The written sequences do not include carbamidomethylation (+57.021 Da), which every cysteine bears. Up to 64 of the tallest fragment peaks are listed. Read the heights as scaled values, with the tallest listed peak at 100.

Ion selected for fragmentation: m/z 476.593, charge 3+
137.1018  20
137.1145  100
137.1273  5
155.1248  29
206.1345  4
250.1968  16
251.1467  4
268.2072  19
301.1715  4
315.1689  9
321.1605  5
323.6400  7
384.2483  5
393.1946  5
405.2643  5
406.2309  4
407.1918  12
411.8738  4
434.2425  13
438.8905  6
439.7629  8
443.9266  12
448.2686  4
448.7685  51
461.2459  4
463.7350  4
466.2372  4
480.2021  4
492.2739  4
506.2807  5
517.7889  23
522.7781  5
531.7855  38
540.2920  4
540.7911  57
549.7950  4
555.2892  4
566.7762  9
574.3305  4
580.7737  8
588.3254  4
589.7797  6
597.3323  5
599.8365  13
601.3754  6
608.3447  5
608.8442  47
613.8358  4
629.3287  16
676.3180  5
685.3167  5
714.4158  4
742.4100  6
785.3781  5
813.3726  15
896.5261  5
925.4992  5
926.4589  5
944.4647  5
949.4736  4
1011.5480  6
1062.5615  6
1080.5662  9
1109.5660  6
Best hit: LK[Label:13C(6)15N(2)]S[Phospho]DER[Label:13C(6)15N(4)]PVHIK[Label:13C(6)15N(2)]
Match probability: 99%
Calculated monoisotopic mass: 1426.7544 Da
Protein: E3 ubiquitin-protein ligase TRIM33 (TRIM33, Q9UPN9)
Protein positions: 1117-1127
Organism: Homo sapiens
Residues the ladder does not order: R6-V8
Peak identities:
137.1018  20 "?"
137.1145  100 "y1-H2O"
137.1273  5 "?"
155.1248  29 "y1"
206.1345  4 "?"
250.1968  16 "b2"
251.1467  4 "int HI"
268.2072  19 "y2"
301.1715  4 "?"
315.1689  9 "?"
321.1605  5 "?"
323.6400  7 "?"
384.2483  5 "y6^2"
393.1946  5 "?"
405.2643  5 "y3"
406.2309  4 "?"
407.1918  12 "?"
411.8738  4 "?"
434.2425  13 "b4-H3PO4"
438.8905  6 "y10^3"
439.7629  8 "y7-H2O^2"
443.9266  12 "precursor-H3PO4^3"
448.2686  4 "?"
448.7685  51 "y7^2"
461.2459  4 "?"
463.7350  4 "?"
466.2372  4 "?"
480.2021  4 "?"
492.2739  4 "int ER[Label:13C(6)15N(4)]PV"
506.2807  5 "y8^2"
517.7889  23 "?"
522.7781  5 "?"
531.7855  38 "b9-H3PO4^2"
540.2920  4 "?"
540.7911  57 "y9-H3PO4^2"
549.7950  4 "?"
555.2892  4 "?"
566.7762  9 "?"
574.3305  4 "?"
580.7737  8 "b9^2"
588.3254  4 "b10-H3PO4^2"
589.7797  6 "y9^2"
597.3323  5 "?"
599.8365  13 "?"
601.3754  6 "?"
608.3447  5 "?"
608.8442  47 "y10-H3PO4^2"
613.8358  4 "?"
629.3287  16 "?"
676.3180  5 "?"
685.3167  5 "?"
714.4158  4 "?"
742.4100  6 "?"
785.3781  5 "?"
813.3726  15 "?"
896.5261  5 "y7"
925.4992  5 "?"
926.4589  5 "?"
944.4647  5 "?"
949.4736  4 "?"
1011.5480  6 "y8"
1062.5615  6 "b9-H3PO4"
1080.5662  9 "y9-H3PO4"
1109.5660  6 "?"

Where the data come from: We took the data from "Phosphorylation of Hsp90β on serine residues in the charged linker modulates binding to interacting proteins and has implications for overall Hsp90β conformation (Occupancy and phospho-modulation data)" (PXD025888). The sample was obtained from Homo sapiens. Tandem mass spectra were obtained on Orbitrap Fusion.